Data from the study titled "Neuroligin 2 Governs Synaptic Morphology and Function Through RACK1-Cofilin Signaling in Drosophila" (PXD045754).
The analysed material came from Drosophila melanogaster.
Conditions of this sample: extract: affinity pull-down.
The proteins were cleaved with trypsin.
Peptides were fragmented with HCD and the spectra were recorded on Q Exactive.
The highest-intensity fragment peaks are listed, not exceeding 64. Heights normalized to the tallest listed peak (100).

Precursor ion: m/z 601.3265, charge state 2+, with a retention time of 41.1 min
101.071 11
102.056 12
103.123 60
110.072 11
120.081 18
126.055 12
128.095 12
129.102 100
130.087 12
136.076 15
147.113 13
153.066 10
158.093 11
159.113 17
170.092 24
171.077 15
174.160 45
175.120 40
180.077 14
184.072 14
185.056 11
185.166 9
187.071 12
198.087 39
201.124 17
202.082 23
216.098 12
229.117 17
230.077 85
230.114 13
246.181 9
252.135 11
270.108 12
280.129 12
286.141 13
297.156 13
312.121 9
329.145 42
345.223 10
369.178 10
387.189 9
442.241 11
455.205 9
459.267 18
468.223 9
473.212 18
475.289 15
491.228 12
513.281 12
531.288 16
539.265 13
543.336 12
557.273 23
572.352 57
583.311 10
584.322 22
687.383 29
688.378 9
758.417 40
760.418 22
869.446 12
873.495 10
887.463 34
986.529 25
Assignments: {"101.071": "imm Q", "102.056": "imm E", "129.102": "y1-18", "130.087": "y1-17", "147.113": "y1", "202.082": "a2", "230.077": "b2", "246.181": "y2", "312.121": "b3-17", "329.145": "b3", "475.289": "y4", "760.418": "y7", "873.495": "y8"}
What it could be:
1) NDVIGEVTQVK	99%
Chemical formula: C51H88N14O19 | Calculated mass: 1200.6350 Da | Explained intensity: 28% | Bond coverage: 6 of 10 | Residues the ladder does not order: N1-D2, G5-V7, T8-Q9